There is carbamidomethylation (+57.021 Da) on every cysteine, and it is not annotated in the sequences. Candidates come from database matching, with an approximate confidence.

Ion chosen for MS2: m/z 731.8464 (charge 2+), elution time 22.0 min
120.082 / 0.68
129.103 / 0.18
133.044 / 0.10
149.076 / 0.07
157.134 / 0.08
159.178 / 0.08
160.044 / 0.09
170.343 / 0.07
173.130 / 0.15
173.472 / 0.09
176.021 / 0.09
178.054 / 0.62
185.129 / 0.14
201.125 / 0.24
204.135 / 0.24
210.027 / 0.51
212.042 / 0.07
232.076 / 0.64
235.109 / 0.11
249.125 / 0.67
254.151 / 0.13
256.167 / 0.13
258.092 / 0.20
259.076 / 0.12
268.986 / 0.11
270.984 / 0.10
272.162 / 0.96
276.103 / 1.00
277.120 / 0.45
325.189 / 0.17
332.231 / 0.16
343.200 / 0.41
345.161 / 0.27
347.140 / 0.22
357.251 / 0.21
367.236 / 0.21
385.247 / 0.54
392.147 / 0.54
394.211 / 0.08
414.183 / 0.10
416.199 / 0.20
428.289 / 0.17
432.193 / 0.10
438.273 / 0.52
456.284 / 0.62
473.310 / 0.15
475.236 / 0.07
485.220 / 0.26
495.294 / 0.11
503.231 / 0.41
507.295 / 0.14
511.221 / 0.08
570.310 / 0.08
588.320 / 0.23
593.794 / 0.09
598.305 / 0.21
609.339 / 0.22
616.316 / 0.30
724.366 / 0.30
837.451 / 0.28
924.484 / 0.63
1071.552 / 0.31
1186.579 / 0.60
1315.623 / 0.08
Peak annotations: imm. F 120.082, a2+ 249.125, y8+ 924.484, y10+ 1186.579, b3+ 392.147, b2+ 277.120, y9+ 1071.552, y6+ 724.366, y7+ 837.451, y2+ 204.135, y5+ 609.339, y1-H2O+ 129.103, y3+ 332.231, y4+ 495.294, y10++ 593.794, y11+ 1315.623
Leading candidate: FEDFSLDNYKGK (confidence 99%)
Formula: C67H95N15O22; Precursor mass error: +0.4 ppm; Bonds covered: 10 of 11; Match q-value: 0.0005; Observed mass: 1461.678 Da

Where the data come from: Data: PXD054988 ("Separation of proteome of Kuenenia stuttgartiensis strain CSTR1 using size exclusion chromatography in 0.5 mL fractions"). Source organism: Candidatus Kuenenia stuttgartensis. Recorded for this sample: run type: fraction series; strain: CSTR1; material: cell extract; extract: size exclusion fraction F17 (0.5 mL); fraction: F17. enzyme=trypsin. Fragmentation by HCD; spectra measured on Orbitrap Fusion.